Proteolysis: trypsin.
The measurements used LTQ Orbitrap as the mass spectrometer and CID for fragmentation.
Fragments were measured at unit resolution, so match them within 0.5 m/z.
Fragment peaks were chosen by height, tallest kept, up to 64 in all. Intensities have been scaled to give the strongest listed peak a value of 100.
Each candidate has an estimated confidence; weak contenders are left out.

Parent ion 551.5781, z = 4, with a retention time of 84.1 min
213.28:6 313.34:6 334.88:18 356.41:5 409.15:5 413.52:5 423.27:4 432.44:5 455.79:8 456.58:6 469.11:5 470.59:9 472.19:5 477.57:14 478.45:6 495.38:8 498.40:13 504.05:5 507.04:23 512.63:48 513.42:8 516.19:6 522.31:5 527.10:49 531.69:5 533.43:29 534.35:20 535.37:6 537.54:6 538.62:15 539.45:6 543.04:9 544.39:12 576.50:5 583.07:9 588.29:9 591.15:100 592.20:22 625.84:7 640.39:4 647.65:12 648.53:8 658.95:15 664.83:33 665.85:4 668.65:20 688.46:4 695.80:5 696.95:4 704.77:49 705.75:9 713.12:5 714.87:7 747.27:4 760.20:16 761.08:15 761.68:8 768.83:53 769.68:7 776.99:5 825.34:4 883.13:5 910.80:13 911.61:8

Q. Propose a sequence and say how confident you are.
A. LVTQIIQNLQVQISSIHIR [firm]

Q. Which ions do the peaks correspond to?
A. 591.15 y10(2+), 768.83 y13(2+), 527.10 y9(2+), 704.77 y12(2+), 512.63 b9(2+), 664.83 y17(3+), 668.65 b6, 538.62 y4, 477.57 y8(2+), 910.80 b8, 647.65 y11(2+), 588.29 y15(3+), 911.61 b8 isotope, 539.45 y4 isotope, 537.54 b5-18, 576.50 b10(2+)